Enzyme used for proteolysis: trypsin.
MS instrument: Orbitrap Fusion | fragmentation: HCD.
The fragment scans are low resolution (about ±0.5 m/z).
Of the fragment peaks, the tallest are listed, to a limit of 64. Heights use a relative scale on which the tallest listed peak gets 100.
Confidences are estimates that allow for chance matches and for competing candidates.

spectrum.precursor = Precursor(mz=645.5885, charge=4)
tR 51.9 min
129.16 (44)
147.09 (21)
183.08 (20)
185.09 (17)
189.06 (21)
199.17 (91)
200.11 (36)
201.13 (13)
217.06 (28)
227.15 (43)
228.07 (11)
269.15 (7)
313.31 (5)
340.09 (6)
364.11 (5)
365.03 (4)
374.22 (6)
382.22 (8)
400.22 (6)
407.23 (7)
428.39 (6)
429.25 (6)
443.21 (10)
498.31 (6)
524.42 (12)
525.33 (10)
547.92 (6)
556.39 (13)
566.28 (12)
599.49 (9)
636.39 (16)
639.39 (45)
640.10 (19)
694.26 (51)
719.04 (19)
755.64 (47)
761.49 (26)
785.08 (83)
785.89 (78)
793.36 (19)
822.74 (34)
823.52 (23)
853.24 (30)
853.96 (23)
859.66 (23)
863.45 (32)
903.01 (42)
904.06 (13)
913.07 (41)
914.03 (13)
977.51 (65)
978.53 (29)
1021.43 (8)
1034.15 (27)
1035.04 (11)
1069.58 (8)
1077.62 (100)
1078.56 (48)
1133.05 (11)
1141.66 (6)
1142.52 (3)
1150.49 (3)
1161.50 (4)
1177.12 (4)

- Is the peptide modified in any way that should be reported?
  No reportable modification.

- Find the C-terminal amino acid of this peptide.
  It is arginine (R).

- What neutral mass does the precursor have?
  2578.325 Da = 4 × (m/z − 1.00728).

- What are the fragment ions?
  199.17 [a2], 227.15 [b2], 566.28 [y4], 640.10 [y11 2+], 694.26 [y6], 719.04 [y18 3+], 755.64 [b7 or y19-H2O 3+], 761.49 [y19 3+], 785.08 [y20 3+], 793.36 [y7], 822.74 [y21 3+], 863.45 [y14 2+], 913.07 [y15 2+], 977.51 [y16 2+], 1021.43 [y9], 1034.15 [y17 2+], 1077.62 [y18 2+], 1141.66 [y19 2+], 1150.49 [y10], 1177.12 [y20 2+]

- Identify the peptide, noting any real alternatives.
  ILAQSIEVYQRKEEVVGAEMMR
Confidence in the match: 0.99

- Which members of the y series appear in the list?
  y4, y6, y7, y9, y10, y11, y14, y15, y16, y17, y18, y19, y20 and y21.

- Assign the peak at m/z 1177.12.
  At m/z 1177.12: y20 2+, corresponding to the last 20 residues (AQSIEVYQRKEEVVGAEMMR), charge 2+.